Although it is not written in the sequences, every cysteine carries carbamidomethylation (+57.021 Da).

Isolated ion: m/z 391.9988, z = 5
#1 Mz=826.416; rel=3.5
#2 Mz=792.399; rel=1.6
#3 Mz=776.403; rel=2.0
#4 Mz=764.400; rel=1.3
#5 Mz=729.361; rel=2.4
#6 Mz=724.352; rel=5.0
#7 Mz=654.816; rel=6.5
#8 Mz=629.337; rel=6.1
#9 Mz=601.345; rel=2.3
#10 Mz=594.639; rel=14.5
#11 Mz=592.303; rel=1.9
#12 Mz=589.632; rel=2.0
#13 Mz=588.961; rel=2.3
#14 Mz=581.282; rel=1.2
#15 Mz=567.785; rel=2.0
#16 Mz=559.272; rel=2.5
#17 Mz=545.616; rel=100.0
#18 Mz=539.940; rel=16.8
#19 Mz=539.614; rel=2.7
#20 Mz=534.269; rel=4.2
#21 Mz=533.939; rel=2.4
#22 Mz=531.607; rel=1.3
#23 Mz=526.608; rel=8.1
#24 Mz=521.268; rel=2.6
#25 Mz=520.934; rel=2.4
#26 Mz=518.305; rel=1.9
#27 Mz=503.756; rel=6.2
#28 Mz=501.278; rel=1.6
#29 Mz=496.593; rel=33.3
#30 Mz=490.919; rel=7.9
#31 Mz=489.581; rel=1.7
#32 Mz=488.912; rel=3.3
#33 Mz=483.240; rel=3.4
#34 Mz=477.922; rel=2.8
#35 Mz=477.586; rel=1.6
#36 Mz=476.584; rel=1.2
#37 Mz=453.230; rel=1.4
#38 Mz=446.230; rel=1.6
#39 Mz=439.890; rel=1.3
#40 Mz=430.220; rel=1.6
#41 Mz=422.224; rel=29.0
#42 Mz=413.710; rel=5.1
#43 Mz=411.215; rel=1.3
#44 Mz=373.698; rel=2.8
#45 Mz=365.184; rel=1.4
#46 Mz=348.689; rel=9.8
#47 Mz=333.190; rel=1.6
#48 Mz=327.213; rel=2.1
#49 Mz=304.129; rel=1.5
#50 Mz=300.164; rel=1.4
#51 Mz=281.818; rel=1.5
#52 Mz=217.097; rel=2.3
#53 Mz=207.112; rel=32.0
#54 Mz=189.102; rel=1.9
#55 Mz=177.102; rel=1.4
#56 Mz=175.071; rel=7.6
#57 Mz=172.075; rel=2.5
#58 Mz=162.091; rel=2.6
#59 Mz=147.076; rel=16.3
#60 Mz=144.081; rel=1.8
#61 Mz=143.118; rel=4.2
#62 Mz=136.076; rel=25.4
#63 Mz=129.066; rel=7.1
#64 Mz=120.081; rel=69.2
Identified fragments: y3 at 453.230 | y5++ at 373.698 | y6++ at 422.224 | y6+++ at 281.818 | y7++ at 503.756 | y8++ at 567.785 | y10++ at 654.816 | y11+++ at 488.912 | y12+++ at 526.608 | y13+++ at 545.616 | y14+++ at 594.639 | b2 at 175.071 | y4-NH3 at 592.303 | y5-NH3 at 729.361 | y5-NH3++ at 365.184 | y6-NH3 at 826.416 | y6-NH3++ at 413.710 | y8-NH3++ at 559.272 | y11-NH3++ at 724.352 | b3-H2O at 304.129 | a2 at 147.076 | int GLR at 327.213 | imm. F at 120.081 | imm. Y at 136.076
Best hit: SSFGLRSSQYPHRMRF (near certain)
PTMs: none
Formula: C86H130N28O23S
Calculated monoisotopic mass: 1954.9584 Da
Error: -0.4 ppm
Matched intensity: 64%
Cleavages seen: 10 of 15
Observed mass: 1954.958 Da
Order taken from the database: H12-R13, M14-F16

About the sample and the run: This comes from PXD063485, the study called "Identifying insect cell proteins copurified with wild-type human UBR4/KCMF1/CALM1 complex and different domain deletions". The biological material was derived from Trichoplusia ni. Proteins were digested with trypsin. Recorded with HCD fragmentation (instrument: Orbitrap Exploris 480).